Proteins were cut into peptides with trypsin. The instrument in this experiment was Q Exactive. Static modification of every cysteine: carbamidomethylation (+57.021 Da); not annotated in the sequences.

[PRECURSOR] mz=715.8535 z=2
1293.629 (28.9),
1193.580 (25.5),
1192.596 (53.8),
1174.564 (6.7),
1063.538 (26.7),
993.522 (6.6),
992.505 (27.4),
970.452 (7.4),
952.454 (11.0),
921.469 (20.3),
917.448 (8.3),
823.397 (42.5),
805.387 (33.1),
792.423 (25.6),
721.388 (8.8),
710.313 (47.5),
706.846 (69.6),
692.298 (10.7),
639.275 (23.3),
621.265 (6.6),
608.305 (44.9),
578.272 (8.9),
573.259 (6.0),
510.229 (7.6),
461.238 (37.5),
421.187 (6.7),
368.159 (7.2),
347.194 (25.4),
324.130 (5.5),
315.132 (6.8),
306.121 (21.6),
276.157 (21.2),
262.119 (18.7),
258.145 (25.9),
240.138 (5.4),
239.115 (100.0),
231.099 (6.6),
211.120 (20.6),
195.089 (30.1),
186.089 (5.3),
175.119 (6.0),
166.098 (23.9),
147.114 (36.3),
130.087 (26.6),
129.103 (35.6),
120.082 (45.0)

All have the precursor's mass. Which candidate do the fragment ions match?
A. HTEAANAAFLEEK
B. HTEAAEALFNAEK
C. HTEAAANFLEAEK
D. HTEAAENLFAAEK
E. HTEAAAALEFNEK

Choice B (HTEAAEALFNAEK).

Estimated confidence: 99%
Peak identities: immonium F 120.08, y1-H2O 129.10, y1-NH3 130.09, y1 147.11, internal NA 186.09, a2 211.12, internal TE 231.10, b2 239.12, y2-H2O 258.15, internal FN 262.12, y2 276.16, internal NAE 315.13, y3 347.19, b3 368.16, b4-H2O 421.19, y4 461.24, b5 510.23, b11++ 578.27, y5 608.31, b6-H2O 621.27, b6 639.28, b7-H2O 692.30, precursor-H2O++ 706.85, b7 710.31, y6 721.39, y7 792.42, b8-H2O 805.39, b8 823.40, y8 921.47, b9-H2O 952.45, b9 970.45, y9 992.51, y10 1063.54, y11-H2O 1174.56, y11 1192.60, y12 1293.63